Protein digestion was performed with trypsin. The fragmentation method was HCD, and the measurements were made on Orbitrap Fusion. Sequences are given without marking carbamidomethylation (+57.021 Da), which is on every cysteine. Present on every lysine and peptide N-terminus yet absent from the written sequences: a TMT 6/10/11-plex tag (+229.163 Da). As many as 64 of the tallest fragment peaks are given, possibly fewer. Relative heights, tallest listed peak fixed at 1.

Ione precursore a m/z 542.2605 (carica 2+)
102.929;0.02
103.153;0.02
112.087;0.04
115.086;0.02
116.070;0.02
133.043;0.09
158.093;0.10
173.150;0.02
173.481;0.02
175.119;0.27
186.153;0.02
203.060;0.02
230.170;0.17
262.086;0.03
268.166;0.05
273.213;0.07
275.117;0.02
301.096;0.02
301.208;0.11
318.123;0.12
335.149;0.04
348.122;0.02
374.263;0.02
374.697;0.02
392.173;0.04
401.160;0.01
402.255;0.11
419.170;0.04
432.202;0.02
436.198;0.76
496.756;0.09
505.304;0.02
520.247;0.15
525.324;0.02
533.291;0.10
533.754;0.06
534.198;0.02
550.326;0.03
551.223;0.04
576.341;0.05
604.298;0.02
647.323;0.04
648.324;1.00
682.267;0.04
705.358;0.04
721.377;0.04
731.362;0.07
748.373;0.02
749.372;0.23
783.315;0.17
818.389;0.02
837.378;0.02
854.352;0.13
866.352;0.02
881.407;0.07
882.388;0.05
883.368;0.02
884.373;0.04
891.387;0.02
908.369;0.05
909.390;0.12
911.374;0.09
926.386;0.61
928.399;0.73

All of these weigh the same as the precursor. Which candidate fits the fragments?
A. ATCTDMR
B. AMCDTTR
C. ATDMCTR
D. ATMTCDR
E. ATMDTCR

(E)
In terms of matched b and y ions, the counts are 6 for A, 4 for B, 8 for C, 8 for D and 12 for E.

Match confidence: 0.99
Annotated peaks: 112.087 -> imm(R-17) | 133.043 -> imm(C(cam)) | 158.093 -> y1-17 | 175.119 -> y1 | 230.170 -> tag ion | 262.086 -> internal-TC | 273.213 -> a1 | 301.208 -> b1 | 318.123 -> y2-17 | 335.149 -> y2 | 348.122 -> internal-TMD | 374.263 -> a2 | 402.255 -> b2 | 419.170 -> y3-17 | 436.198 -> y3 | 505.304 -> a3 | 533.291 -> b3 | 533.754 -> prec-17^2+ | 534.198 -> y4-17 | 551.223 -> y4 | 648.324 -> b4 | 682.267 -> y5 | 721.377 -> a5 | 731.362 -> b5-18 | 749.372 -> b5 | 783.315 -> y6 | 881.407 -> a6 | 891.387 -> b6-18 | 909.390 -> b6